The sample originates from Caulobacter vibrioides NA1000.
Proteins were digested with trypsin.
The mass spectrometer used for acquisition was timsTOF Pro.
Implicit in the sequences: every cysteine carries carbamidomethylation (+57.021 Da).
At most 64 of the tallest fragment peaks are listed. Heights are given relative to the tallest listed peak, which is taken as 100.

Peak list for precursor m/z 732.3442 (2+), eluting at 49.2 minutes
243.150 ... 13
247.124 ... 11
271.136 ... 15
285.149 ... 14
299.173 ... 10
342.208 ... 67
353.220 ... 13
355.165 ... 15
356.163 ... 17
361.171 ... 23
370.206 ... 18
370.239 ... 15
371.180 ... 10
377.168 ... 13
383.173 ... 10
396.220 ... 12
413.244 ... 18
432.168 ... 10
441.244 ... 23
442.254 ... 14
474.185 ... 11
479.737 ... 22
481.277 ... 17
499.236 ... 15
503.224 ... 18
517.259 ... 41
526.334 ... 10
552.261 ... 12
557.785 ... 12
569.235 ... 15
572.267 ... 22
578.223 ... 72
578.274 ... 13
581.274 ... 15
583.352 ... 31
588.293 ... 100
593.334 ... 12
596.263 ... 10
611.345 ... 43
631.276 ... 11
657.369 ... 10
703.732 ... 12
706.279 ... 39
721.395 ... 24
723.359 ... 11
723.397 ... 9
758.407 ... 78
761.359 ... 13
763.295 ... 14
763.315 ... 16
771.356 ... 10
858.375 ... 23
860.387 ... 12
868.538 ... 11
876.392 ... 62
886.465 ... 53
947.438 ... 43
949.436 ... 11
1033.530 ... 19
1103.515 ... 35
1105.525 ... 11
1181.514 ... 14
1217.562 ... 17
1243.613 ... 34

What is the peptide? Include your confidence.
DSPMFQGLAGVGGVE
ID confidence: very high, 99%

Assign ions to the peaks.
588.293 [y7] | 758.407 [y9] | 578.223 [b5] | 876.392 [b8] | 886.465 [y10] | 947.438 [b9] | 517.259 [y6] | 706.279 [b6] | 1103.515 [b11] | 1243.613 [y13-H2O] | 361.171 [y4] | 858.375 [b8-H2O] | 1033.530 [y11] | 370.206 [int. QGLA] | 1217.562 [b13] | 763.315 [b7] | 247.124 [y2] | 299.173 [int. QGL]

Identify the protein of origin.
GMP synthase [glutamine-hydrolyzing] (guaA, B8GVI7), residues 118 to 132.